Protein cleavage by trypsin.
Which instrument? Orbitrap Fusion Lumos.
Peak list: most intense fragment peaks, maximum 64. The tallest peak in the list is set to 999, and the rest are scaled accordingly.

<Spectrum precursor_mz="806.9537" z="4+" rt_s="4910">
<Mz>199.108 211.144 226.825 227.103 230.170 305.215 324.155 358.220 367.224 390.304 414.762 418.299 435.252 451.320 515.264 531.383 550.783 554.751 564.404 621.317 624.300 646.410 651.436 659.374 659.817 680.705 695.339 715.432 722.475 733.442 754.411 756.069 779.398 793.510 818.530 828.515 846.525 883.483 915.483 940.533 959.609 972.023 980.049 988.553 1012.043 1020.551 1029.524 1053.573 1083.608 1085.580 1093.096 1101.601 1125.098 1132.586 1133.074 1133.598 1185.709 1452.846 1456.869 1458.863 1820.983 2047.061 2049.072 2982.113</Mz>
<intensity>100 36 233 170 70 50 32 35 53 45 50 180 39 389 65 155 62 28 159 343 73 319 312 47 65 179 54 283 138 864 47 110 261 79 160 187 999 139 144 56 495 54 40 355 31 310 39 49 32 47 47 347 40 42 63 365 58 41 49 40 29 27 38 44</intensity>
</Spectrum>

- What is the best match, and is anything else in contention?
  [+304.2071]-LIDSIIPEPLGGAHRNPEAM[+15.9949]AASLK[+304.2071] [99%]

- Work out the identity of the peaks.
  199.108 int(PE-CO), 211.144 int(IP), 227.103 int(PE), 305.215 intact tag, 324.155 int(PEP), 390.304 a1, 418.299 b1, 451.320 y1, 531.383 b2, 564.404 y2, 646.410 b3, 651.436 y3, 680.705 y17+++, 715.432 b4-H2O, 722.475 y4, 733.442 b4, 754.411 y11++, 756.069 y19+++, 793.510 y5, 818.530 a5, 828.515 b5-H2O, 846.525 b5, 883.483 y15-CH4SO++, 915.483 y15++, 959.609 b6, 972.023 y16++, 988.553 y17-CH4SO++, 1012.043 y17-NH3++, 1020.551 y17++, 1101.601 y19-CH4SO++, 1133.598 y19++, 1185.709 b8

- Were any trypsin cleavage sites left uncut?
  1 in total, after R15.

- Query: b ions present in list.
  b1, b2, b3, b4, b5, b6 and b8.